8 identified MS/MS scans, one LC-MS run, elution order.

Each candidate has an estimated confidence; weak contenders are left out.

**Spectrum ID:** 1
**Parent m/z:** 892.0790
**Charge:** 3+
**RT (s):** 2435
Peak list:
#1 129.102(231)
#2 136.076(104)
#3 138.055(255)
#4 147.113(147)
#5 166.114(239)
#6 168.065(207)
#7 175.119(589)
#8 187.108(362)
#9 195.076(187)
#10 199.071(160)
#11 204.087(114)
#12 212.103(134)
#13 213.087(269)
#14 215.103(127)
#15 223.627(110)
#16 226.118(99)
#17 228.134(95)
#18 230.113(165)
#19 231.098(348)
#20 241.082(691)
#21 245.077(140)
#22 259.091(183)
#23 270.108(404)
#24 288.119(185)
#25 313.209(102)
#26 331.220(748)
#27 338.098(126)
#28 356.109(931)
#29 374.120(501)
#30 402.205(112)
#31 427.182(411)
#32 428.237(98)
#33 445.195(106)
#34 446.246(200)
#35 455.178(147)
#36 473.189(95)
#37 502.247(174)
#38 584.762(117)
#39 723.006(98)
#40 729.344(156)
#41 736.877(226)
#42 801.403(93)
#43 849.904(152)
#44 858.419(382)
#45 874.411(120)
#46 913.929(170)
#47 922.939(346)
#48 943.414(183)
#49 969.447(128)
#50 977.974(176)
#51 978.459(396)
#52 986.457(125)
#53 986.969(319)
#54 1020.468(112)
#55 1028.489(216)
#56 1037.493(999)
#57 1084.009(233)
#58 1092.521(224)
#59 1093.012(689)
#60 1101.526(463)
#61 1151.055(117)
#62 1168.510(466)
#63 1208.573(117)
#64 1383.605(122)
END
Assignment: EEDVQTQENENKQVAEELDDRR
How sure: 99%
Lower-ranked matches: n/a
Calculated monoisotopic mass: 2673.2114 Da
Protein match: Flagellar protein FlbB (TDE_1334, Q73N22)
Peak identities: 1037.493 is y17++ | 356.109 is b3-H2O | 331.220 is y2 | 241.082 is b2-H2O | 1093.012 is y18-NH3++ | 175.119 is y1 | 374.120 is b3 | 1101.526 is y18++ | 978.459 is y16-NH3++ | 858.419 is y14++ | 187.108 is int DV-CO | 231.098 is a2 | 922.939 is y15++ | 986.969 is y16++ | 166.114 is y2++ | 736.877 is y12++ | 1092.521 is y18-H2O++ | 1028.489 is y17-H2O++ | 446.246 is y3 | 259.091 is b2 | 977.974 is y16-H2O++ | 502.247 is y8++ | 913.929 is y15-H2O++ | 230.113 is int QT | 849.904 is y14-NH3++ | 455.178 is b4-H2O | 245.077 is int ED | 212.103 is int QT-H2O | 215.103 is int DV | 986.457 is y8-NH3 | 1151.055 is y19++ | 1208.573 is y20++ | 402.205 is y6++ | 223.627 is y3++ | 445.195 is a4 | 313.209 is y2-H2O | 428.237 is y3-H2O | 228.134 is int VQ | 473.189 is b4 | 801.403 is y13++

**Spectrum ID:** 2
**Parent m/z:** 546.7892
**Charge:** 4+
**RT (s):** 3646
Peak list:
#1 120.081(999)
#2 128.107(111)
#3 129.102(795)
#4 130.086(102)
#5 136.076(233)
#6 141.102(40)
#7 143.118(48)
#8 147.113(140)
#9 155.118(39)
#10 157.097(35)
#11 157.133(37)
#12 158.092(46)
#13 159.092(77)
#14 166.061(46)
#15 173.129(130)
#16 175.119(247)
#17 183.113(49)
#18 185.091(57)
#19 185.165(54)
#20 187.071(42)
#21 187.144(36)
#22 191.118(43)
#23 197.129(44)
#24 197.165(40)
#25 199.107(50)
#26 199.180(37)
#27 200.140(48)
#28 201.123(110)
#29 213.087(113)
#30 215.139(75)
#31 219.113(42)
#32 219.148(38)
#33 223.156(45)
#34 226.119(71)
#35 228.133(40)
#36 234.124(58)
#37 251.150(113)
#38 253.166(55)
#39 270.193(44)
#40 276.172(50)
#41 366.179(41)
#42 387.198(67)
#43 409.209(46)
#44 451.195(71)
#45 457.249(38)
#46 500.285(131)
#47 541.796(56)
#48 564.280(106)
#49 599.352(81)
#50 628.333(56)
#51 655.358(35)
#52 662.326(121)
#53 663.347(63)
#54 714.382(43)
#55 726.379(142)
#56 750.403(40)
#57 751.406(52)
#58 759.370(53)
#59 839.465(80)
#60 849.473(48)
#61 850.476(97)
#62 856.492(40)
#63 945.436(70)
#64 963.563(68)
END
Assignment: LRPETEIKDLNPDVLM(ox)ER
How sure: 99%
Lower-ranked matches: n/a
Calculated monoisotopic mass: 2183.1256 Da
Protein match: Conserved domain protein (TDE_0522, Q73QC1)
Peak identities: 175.119 is y1 | 726.379 is b6 | 500.285 is y4-CH4SO | 564.280 is y4 | 599.352 is y5-CH4SO | 839.465 is b7 | 451.195 is y3 | 387.198 is y3-CH4SO | 663.347 is y5 | 541.796 is b9++ | 253.166 is b2-NH3 | 158.092 is y1-NH3 | 270.193 is b2 | 714.382 is y6-CH4SO | 655.358 is b11++

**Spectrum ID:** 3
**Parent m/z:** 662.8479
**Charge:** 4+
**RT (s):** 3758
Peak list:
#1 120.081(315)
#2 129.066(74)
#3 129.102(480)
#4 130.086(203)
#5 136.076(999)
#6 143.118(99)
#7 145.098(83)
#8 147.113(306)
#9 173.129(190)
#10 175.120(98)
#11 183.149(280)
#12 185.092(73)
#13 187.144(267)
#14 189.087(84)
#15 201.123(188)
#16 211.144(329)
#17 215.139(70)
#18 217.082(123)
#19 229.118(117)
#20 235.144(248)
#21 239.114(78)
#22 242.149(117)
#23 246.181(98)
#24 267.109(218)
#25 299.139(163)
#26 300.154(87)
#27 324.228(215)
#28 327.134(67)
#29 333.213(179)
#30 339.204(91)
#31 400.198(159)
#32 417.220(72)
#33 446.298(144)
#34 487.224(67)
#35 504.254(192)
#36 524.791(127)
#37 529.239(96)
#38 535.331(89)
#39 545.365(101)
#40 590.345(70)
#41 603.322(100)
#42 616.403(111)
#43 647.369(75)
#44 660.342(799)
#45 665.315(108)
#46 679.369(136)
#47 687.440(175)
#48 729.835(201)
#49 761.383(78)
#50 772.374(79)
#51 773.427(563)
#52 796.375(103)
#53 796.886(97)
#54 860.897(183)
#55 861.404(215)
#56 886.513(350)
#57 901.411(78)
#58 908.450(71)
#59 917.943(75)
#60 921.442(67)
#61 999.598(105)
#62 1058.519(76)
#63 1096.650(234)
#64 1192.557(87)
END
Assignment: YVHEYKGENSRLDEIQAAVLSVK
How sure: 99%
Lower-ranked matches: n/a
Calculated monoisotopic mass: 2647.3606 Da
Protein match: Aminotransferase, DegT/DnrJ/EryC1/StrS family (TDE_1426, Q73MT1)
Peak identities: 136.076 is imm. Y | 129.102 is y1-H2O | 147.113 is y1 | 235.144 is a2 | 861.404 is b14++ isotope | 130.086 is y1-NH3 | 860.897 is b14++ | 333.213 is y3 | 687.440 is y7 | 400.198 is b3 | 446.298 is y4 | 242.149 is int AAV | 616.403 is y6 | 796.375 is b13++ | 545.365 is y5 | 246.181 is y2 | 529.239 is b4 | 215.139 is y4-NH3++ | 487.224 is int ENSR

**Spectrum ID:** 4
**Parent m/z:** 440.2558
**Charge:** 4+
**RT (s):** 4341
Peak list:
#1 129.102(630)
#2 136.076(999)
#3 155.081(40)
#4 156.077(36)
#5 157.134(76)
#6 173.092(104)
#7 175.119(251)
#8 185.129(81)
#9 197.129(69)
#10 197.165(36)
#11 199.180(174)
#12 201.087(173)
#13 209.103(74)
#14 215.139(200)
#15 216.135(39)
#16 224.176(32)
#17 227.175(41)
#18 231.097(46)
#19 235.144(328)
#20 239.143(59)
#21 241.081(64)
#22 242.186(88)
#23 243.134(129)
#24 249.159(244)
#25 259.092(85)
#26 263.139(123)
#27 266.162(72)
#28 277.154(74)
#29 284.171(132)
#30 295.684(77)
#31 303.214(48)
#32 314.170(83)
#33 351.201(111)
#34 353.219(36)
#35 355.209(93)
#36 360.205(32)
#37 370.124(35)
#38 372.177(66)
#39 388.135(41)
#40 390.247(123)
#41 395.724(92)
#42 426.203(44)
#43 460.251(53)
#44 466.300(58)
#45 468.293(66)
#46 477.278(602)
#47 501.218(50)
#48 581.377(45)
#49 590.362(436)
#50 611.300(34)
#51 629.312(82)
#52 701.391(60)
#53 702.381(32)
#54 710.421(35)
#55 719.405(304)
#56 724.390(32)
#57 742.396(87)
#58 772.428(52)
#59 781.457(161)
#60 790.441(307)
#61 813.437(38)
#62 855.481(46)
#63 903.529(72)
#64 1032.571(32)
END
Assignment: LLKLEEELAELSSKR
How sure: 99%
Lower-ranked matches: n/a
Calculated monoisotopic mass: 1756.9935 Da
Protein match: Chaperone protein ClpB (clpB, Q73K92)
Peak identities: 477.278 is y4 | 590.362 is y5 | 790.441 is y7 | 719.405 is y6 | 175.119 is y1 | 199.180 is a2 | 390.247 is y3 | 351.201 is y6-H2O++ | 355.209 is b6-NH3++ | 395.724 is y7++ | 314.170 is int ELA | 295.684 is y5++ | 903.529 is y8 | 372.177 is int LEE | 701.391 is y6-H2O | 239.143 is y4++ | 460.251 is y4-NH3 | 772.428 is y7-H2O | 501.218 is int LEEE | 303.214 is y2 | 855.481 is b7 | 388.135 is int EEE | 227.175 is b2 | 370.124 is int EEE-H2O | 1032.571 is y9 | 360.205 is y6++

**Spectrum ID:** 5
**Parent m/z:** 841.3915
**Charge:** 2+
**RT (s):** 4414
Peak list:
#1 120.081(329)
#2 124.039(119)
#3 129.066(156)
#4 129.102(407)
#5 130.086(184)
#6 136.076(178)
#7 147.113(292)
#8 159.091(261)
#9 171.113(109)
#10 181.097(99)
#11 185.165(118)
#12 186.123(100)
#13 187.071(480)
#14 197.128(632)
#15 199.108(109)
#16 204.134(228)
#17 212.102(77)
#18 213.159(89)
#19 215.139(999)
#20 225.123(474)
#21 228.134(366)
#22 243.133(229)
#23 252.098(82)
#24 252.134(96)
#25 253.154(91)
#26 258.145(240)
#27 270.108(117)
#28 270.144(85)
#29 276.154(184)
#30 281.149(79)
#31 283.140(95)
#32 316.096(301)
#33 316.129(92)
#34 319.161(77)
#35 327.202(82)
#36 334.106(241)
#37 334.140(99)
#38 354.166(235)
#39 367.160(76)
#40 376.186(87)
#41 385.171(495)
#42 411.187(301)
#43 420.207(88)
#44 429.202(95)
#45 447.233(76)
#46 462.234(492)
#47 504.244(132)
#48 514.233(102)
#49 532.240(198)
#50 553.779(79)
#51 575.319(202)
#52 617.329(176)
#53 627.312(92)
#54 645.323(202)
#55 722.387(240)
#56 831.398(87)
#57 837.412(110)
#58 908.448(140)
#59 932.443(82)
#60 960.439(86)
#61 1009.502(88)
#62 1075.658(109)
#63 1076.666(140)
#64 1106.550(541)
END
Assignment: EIEGM(ox)PTADFLWEK
How sure: 99%
Lower-ranked matches: n/a
Calculated monoisotopic mass: 1680.7705 Da
Protein match: Fructose-bisphosphate aldolase class 1 (fda, Q73QV3)
Peak identities: 215.139 is a2 | 1106.550 is y9 | 385.171 is int PTAD | 462.234 is y3 | 187.071 is int EG | 225.123 is b2-H2O | 129.102 is y1-H2O | 120.081 is imm. F | 411.187 is b4-H2O | 316.096 is int EGM(ox)-H2O | 147.113 is y1 | 159.091 is imm. W | 334.106 is int EGM(ox) | 258.145 is y2-H2O | 722.387 is y5 | 354.166 is b3-H2O | 243.133 is b2 | 645.323 is int PTADFL | 575.319 is y4 | 532.240 is int PTADF | 276.154 is y2 | 130.086 is y1-NH3 | 908.448 is y7 | 837.412 is y6 | 171.113 is int PT-CO | 199.108 is int PT | 334.140 is int ADF | 181.097 is int PT-H2O | 252.134 is int PTA-H2O | 429.202 is b4 | 316.129 is int WE | 1009.502 is y8 | 376.186 is int DFL | 270.144 is int PTA | 553.779 is y9++

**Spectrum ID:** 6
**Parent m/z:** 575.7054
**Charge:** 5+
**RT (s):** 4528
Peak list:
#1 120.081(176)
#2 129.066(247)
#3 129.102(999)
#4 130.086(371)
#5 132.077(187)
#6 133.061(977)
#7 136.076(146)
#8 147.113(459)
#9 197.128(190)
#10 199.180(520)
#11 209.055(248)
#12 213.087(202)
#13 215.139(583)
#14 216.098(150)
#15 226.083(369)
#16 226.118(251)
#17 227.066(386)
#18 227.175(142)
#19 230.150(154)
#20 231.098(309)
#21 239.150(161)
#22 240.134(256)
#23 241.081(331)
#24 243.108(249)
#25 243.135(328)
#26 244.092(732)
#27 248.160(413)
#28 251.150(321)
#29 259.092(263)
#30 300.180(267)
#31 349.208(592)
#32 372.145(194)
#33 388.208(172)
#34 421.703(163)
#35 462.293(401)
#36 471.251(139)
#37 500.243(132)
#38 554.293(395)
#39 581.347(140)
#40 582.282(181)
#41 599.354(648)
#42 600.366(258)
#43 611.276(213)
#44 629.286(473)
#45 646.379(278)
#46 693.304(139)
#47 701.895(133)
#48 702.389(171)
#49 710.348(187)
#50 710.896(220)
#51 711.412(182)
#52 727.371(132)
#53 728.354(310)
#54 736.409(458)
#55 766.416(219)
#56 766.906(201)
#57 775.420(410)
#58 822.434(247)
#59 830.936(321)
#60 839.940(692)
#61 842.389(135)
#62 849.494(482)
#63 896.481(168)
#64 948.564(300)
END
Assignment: DQQKEVNQLIEEETNKVLHHLTTK
How sure: 99%
Lower-ranked matches: n/a
Calculated monoisotopic mass: 2873.4883 Da
Protein match: Cytoplasmic filament protein A (cfpA, Q73PF7)
Peak identities: 129.102 is y1-H2O | 244.092 is b2 | 839.940 is y14++ | 599.354 is y5 | 349.208 is y3 | 215.139 is int LT | 199.180 is int LI-CO | 849.494 is y7 | 629.286 is b5 | 147.113 is y1 | 736.409 is y6 | 248.160 is y2 | 775.420 is y13++ | 462.293 is y4 | 227.066 is b2-NH3 | 130.086 is y1-NH3 | 226.083 is b2-H2O | 241.081 is int EE-H2O | 243.135 is int IE | 830.936 is y14-H2O++ | 251.150 is int LH | 728.354 is b6 | 231.098 is int ET | 948.564 is y8 | 646.379 is y11++ | 300.180 is y5++ | 259.092 is int EE | 243.108 is int NQ | 710.896 is y12++ | 766.416 is y13-H2O++ | 611.276 is b5-H2O | 213.087 is int ET-H2O | 766.906 is y13-NH3++ | 372.145 is b3 | 197.128 is int LT-H2O | 710.348 is b6-H2O | 388.208 is int LHH | 702.389 is y12-NH3++ | 896.481 is y15++ | 421.703 is b7++ | 230.150 is y2-H2O | 216.098 is a2 | 227.175 is int LI | 581.347 is y5-H2O | 842.389 is b7 | 701.895 is y12-H2O++ | 500.243 is b4

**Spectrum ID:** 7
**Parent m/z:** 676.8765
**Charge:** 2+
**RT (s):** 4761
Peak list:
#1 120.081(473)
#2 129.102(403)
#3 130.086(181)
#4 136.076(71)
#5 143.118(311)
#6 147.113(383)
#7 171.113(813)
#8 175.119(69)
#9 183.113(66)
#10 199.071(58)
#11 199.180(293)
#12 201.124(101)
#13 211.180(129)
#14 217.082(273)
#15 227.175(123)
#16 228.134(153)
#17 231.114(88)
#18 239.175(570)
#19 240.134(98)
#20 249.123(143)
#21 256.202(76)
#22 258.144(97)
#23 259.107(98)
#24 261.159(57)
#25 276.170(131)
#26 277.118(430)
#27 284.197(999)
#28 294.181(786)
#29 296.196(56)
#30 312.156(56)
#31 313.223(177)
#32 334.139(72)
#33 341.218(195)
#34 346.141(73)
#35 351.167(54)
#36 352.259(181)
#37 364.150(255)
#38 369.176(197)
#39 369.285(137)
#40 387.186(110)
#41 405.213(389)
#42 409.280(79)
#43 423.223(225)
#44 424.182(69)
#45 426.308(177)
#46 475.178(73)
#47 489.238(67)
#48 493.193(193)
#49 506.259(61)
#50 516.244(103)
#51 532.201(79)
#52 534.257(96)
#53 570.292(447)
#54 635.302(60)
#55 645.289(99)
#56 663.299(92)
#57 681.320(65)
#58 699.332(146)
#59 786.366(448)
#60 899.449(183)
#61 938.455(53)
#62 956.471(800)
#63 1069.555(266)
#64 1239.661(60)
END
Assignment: LGLLGLSEFEFK
How sure: 99%
Lower-ranked matches: n/a
Calculated monoisotopic mass: 1351.7388 Da
Protein match: Helicase HerA-like C-terminal domain-containing protein (TDE_1312, Q73N44)
Peak identities: 284.197 is b3 | 171.113 is b2 | 956.471 is y8 | 294.181 is y2 | 120.081 is imm. F | 786.366 is y6 | 570.292 is y4 | 277.118 is int EF | 129.102 is y1-H2O | 405.213 is y3-H2O | 147.113 is y1 | 143.118 is a2 | 199.180 is int LL-CO | 217.082 is int SE | 1069.555 is y9 | 364.150 is int SEF | 423.223 is y3 | 341.218 is int GLLG | 493.193 is int SEFE | 899.449 is y7 | 130.086 is y1-NH3 | 699.332 is y5 | 249.123 is int EF-CO | 276.170 is y2-H2O | 227.175 is int LL | 387.186 is int GLSE | 201.124 is int LS | 259.107 is int EF-H2O | 240.134 is int GLS-H2O | 258.144 is int GLS | 256.202 is a3 | 346.141 is int SEF-H2O | 183.113 is int LS-H2O | 681.320 is y5-H2O | 1239.661 is y11 | 199.071 is int SE-H2O | 938.455 is y8-H2O

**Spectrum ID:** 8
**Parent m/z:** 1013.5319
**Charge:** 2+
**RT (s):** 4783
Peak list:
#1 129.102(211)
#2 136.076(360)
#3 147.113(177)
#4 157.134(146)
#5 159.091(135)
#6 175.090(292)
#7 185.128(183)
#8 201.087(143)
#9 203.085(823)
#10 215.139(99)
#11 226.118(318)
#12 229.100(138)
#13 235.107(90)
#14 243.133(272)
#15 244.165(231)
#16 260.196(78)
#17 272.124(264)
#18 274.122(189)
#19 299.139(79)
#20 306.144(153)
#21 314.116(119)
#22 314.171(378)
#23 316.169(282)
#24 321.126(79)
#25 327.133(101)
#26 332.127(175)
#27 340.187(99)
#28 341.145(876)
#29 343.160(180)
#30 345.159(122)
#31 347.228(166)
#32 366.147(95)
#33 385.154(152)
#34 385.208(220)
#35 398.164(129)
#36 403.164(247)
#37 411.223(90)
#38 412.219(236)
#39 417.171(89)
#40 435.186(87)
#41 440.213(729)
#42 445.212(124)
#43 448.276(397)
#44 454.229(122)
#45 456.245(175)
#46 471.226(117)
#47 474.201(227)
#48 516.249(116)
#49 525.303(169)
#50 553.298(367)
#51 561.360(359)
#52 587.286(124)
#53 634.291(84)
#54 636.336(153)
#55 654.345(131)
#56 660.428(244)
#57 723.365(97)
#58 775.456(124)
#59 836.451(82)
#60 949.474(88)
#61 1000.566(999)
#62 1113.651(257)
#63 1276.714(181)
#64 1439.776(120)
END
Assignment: MAIEAAYYLPQDVLTSLK
How sure: 99%
Lower-ranked matches: n/a
Calculated monoisotopic mass: 2025.0493 Da
Protein match: Hydro-lyase, tartrate/fumarate family, alpha subunit (TDE_1520, Q73MI8)
Peak identities: 1000.566 is y9 | 341.145 is int PQD | 203.085 is b2 | 440.213 is int PQDV | 448.276 is y4 | 314.171 is int AIE | 553.298 is int PQDVL | 136.076 is imm. Y | 561.360 is y5 | 175.090 is a2 | 316.169 is b3 | 272.124 is int EAA | 1113.651 is y10 | 660.428 is y6 | 385.208 is int AIEA | 129.102 is y1-H2O | 1276.714 is y11 | 343.160 is int QDV | 147.113 is y1 | 456.245 is int QDVL | 347.228 is y3 | 306.144 is int AAY | 654.345 is int PQDVLT | 587.286 is b6 | 775.456 is y7 | 445.212 is b4 | 454.229 is int LPQD | 1439.776 is y12 | 516.249 is b5 | 435.186 is int EAAY | 260.196 is y2

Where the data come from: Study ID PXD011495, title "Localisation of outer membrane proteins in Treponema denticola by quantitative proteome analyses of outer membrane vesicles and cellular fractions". This one is from Treponema denticola ATCC 35405. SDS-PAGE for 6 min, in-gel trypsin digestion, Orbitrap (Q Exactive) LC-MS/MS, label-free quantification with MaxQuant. Sample details: strain: ATCC 35405. Cleavage enzyme: trypsin. Instrument of acquisition: Q Exactive.